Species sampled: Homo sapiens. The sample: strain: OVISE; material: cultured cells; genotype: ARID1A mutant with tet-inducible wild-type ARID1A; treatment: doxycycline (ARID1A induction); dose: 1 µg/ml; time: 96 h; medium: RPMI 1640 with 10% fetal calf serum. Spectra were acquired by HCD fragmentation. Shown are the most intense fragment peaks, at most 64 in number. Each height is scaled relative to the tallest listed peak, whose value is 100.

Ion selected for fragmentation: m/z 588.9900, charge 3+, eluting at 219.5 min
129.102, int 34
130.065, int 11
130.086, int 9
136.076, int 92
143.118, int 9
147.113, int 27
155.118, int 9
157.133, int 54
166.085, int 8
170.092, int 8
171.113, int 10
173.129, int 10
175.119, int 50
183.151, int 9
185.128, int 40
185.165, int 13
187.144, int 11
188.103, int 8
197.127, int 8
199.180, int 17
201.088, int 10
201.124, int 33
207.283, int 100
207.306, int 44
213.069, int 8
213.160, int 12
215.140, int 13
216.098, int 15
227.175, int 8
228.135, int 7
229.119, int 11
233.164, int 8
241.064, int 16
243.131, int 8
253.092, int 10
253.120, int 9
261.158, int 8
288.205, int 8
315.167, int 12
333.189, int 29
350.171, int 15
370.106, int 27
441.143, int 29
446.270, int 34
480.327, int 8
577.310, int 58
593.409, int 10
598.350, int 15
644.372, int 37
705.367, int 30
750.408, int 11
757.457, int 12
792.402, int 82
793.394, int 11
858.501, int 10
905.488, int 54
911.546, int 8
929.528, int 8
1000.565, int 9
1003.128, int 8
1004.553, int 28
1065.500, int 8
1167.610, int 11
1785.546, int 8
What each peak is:
m/z 175.119: y1
m/z 333.189: y3
m/z 446.270: y4
m/z 577.310: y5
m/z 705.367: y6
m/z 792.402: y7
m/z 905.488: y8
m/z 1004.553: y9
m/z 1167.610: y10
m/z 185.128: b2
m/z 598.350: b6
m/z 157.133: a2
m/z 173.129: internal IS-28
m/z 185.165: internal LV-28
m/z 188.103: internal SQ-28
m/z 201.124: internal IS
m/z 213.160: internal LV
m/z 216.098: internal SQ
m/z 228.135: internal NL
m/z 315.167: internal SNL
m/z 136.076: imm Y
Likeliest peptide: ALVSNLYVISQMLSAR
ID confidence: secure, 99%
Intensity explained: 52%
Protein: Protein transport protein Sec61 subunit alpha isoform 1 (SEC61A1, P61619)
Residues: 296-311
Residues whose order the peaks leave open: A1-L2, V3-L6, S14-A15